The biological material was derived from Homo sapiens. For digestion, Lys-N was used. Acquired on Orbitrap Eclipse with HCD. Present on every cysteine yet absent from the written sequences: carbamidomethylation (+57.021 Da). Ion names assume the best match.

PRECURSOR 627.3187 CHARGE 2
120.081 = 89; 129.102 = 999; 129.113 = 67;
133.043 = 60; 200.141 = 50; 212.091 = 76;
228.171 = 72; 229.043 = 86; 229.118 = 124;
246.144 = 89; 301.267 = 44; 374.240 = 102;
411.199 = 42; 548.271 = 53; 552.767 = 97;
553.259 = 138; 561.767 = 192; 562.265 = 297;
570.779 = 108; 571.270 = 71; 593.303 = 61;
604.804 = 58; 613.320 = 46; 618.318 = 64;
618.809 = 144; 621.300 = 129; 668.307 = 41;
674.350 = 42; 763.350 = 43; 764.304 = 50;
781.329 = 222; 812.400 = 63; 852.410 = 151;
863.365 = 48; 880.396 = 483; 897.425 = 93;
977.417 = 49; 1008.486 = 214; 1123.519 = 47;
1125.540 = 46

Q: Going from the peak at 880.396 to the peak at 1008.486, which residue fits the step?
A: Here the gap is 128.090, a match for lysine (K) with its residue mass of 128.095.

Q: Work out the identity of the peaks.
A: y2 246.144, y3 374.240, y10 1125.540, b6 621.300, b7 781.329, b8 880.396, b9 1008.486, b10 2+ 561.767, y2-NH3 229.118, b7-NH3 764.304, b8-NH3 863.365, b10-H2O 2+ 552.767, b10-NH3 2+ 553.259, a6 593.303, p-H2O 2+ 618.318, p-NH3 2+ 618.809, VK internal 228.171, Imm-F 120.081, Imm-C(cam) 133.043

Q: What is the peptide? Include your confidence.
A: {"KGSSNFCVKNI": "99%"}

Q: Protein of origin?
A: S-adenosylhomocysteine hydrolase-like protein 1 (AHCYL1, O43865), residues 100 to 110.

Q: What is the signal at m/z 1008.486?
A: That's b9 at m/z 1008.486, in other words the first 9 residues (KGSSNFCVK), charge 1+.